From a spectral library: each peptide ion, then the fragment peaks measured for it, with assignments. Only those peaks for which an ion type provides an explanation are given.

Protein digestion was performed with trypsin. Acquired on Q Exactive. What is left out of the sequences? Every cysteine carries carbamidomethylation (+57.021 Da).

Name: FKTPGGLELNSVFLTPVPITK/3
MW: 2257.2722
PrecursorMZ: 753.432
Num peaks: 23
228.135 4 int. GGL
248.162 11 y2
276.171 13 b2
312.193 7 int. LTP
334.177 4 int. SVF
357.177 4 int. ELN
377.221 11 b3
454.229 5 int. PGGLE
458.300 100 y4
508.315 4 y9++
563.800 7 b11-H2O++
622.345 4 b12++
654.422 78 y6
755.472 51 y7
794.425 5 b15-NH3++
830.439 11 b8
868.562 33 y8
997.609 5 y9-H2O
1015.627 58 y9
1114.687 5 y10
1126.598 6 b11-H2O
1144.599 6 b11
1243.680 14 b12
Chance of being right: 0.99

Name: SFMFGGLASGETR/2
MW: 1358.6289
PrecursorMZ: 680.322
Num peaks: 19
102.056 2 imm. E
104.054 31 imm. M
120.081 21 imm. F
158.094 2 y1-NH3
175.120 12 y1
207.114 58 a2
235.109 85 b2
251.122 27 int. FM-CO
276.168 12 y2
279.118 10 int. FM
299.174 3 int. GGLA
366.150 24 b3
462.234 4 y4
549.264 27 y5
620.302 36 y6
790.409 31 y8
847.432 100 y9
994.498 79 y10
1125.547 31 y11
Chance of being right: 0.99